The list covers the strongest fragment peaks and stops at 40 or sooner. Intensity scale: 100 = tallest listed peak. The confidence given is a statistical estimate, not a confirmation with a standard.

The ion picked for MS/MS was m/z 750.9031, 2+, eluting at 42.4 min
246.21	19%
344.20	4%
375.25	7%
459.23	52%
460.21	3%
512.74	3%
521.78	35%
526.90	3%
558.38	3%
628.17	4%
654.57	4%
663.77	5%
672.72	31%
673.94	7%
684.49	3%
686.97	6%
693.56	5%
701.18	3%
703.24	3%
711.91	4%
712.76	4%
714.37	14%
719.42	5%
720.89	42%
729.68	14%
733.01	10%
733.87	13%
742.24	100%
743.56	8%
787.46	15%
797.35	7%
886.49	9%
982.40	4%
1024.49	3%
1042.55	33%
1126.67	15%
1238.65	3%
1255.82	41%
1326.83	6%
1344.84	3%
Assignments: 246.21 is y2, 375.25 is y3, 787.46 is y7, 1042.55 is y9, 521.78 is y9++, 344.20 is b1, 459.23 is b2, 558.38 is b3, 714.37 is b4, 1126.67 is b8, 1255.82 is b9, 1326.83 is b10, 1024.49 is y9-H2O, 1238.65 is b9-NH3, 742.24 is p-H2O++, 460.21 is b2 13C
Rank 1: [TMT6plex]-NDVRPSVEEAR
Estimated confidence: firm
Alternatives: none found
Modifications: a TMT 6/10/11-plex tag on the N-terminus
Chemical formula: C59[13C]4H106N19[15N]O22
Calculated mass: 1499.7895 Da
Mass error: +1.4 ppm
Share of listed intensity explained: 64%
From protein: Transcription elongation factor SPT5 (PAPYR_9632, A0ABQ8U7U9)
Order taken from the database: P5-E8

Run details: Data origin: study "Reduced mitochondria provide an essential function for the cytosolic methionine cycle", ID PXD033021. The sample was sourced from Paratrimastix pyriformis. The sample: material: cells; tmt channels: differential centrifugation subcellular fractions (LOPIT). Enzymatic digestion was performed using trypsin. Acquisition details: instrument Orbitrap Fusion, fragmentation CID. The fragment scans are low resolution (about ±0.5 m/z).